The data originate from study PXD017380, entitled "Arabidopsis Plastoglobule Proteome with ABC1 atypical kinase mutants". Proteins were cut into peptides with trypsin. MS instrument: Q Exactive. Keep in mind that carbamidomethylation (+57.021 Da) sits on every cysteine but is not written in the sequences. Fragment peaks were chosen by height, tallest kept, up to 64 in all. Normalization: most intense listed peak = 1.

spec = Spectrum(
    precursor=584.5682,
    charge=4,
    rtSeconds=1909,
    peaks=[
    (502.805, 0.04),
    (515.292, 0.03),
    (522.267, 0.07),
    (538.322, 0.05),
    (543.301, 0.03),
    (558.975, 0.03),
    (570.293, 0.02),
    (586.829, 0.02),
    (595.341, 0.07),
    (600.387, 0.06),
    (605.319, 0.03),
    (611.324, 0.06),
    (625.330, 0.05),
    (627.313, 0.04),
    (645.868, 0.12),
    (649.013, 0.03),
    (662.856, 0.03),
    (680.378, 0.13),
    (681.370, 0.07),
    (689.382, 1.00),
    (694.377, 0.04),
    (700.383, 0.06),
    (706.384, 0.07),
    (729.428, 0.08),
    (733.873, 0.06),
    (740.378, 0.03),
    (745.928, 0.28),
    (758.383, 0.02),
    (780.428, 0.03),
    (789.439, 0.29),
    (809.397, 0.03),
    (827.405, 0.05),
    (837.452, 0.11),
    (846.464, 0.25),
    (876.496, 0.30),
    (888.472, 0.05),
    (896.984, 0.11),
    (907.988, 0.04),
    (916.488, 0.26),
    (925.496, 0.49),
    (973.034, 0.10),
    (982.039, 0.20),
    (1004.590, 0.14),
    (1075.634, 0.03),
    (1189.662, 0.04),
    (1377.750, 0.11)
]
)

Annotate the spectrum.
502.805 is y8++, 538.322 is y9++, 543.301 is b6, 570.293 is int PLGTNS, 586.829 is y10-NH3++, 595.341 is y10++, 600.387 is y5, 645.868 is y11++, 680.378 is y12-H2O++, 689.382 is y12++, 706.384 is y20+++, 729.428 is y6, 740.378 is b8-H2O, 745.928 is y13++, 758.383 is b8, 780.428 is y14-H2O++, 789.439 is y14++, 827.405 is b9-H2O, 837.452 is y15-H2O++, 846.464 is y15++, 876.496 is y7, 888.472 is y16-NH3++, 896.984 is y16++, 916.488 is y17-H2O++, 925.496 is y17++, 973.034 is y18-H2O++, 982.039 is y18++, 1004.590 is y8, 1075.634 is y9, 1189.662 is y10, 1377.750 is y12

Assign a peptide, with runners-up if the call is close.
FAGPLGTNSISTNAKFEIRSPK - very high

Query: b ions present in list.
b6 and b8.

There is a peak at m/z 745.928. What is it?
The peak at m/z 745.928 is y13++: the last 13 residues (ISTNAKFEIRSPK), charge 2+.

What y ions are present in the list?
y5, y6, y7, y8, y9, y10, y11, y12, y13, y14, y15, y16, y17, y18 and y20.

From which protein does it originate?
Probable plastid-lipid-associated protein 2, chloroplastic (PAP2, O49629), residues 182 to 203 (shared; other genes: 3).